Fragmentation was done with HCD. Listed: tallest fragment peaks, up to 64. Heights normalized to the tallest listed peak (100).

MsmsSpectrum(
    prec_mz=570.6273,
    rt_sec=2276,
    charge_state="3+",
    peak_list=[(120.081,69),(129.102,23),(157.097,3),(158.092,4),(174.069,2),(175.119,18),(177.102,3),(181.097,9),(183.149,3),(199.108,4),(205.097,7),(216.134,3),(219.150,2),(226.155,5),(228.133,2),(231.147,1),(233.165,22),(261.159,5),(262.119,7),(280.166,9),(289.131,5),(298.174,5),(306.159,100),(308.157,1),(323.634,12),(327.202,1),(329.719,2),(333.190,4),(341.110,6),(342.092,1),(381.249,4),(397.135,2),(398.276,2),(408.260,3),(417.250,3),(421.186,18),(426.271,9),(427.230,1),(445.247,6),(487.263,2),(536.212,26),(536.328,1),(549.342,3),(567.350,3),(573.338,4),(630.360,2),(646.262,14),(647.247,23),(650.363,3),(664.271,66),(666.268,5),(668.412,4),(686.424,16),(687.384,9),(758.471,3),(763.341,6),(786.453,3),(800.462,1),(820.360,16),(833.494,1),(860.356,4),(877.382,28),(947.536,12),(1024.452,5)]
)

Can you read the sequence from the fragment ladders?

The precursor has m/z 570.6273 and charge 3+, which gives a neutral mass of 1708.860 Da.

For the y series, read from the C-terminus and start from water plus a proton (19.018):
y1 175.119: +156.101 = R
y2 306.159: +131.040 = M
y3 421.186: +115.027 = D
y4 536.212: +115.026 = D
y5 664.271: +128.059 = Q
y6 763.341: +99.070 = V
y7 820.360: +57.019 = G
y8 877.382: +57.022 = G
y9 1024.452: +147.070 = F
MH+ minus the last y ion: 685.42 = a stretch of undetermined residues

Beginning at a proton (1.007), read the b ions from the N-terminus:
b2 261.159: +260.152 = perhaps F + L/I (order unknown)
b(n) 686.424: +425.265 = a stretch of undetermined residues
b(n) 833.494: +147.070 = F
b(n) 947.536: +114.042 = a mass that would fit N, or G + G

The steps fix <gap 260.152><gap 425.265>FGGVQDDMR, where a mass stands for residues that they leave open.

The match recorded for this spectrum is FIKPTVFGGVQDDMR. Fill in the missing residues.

Gap 260.152 -> FI (260.152)
Gap 425.265 -> KPTV (425.264)
Whole peptide: calculated 1708.861 Da, measured 1708.860.

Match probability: 0.99
What each peak is:
120.081: immonium F
129.102: int(GV-CO)
157.097: int(GV)
158.092: y1-NH3
175.119: y1
177.102: int(FG-CO)
181.097: int(PT-H2O)
199.108: int(PT)
205.097: int(FG)
226.155: int(KP)
228.133: int(VQ)
233.165: a2
261.159: b2
262.119: int(FGG)
280.166: int(PTV-H2O)
289.131: y2-NH3
298.174: int(PTV)
306.159: y2
323.634: y5-H2O^2+
327.202: int(KPT)
417.250: b7^2+
421.186: y3
426.271: int(KPTV)
445.247: int(PTVF)
536.212: y4
646.262: y5-H2O
647.247: y5-NH3
664.271: y5
668.412: b6-H2O
686.424: b6
763.341: y6
820.360: y7
833.494: b7
860.356: y8-NH3
877.382: y8
947.536: b9
1024.452: y9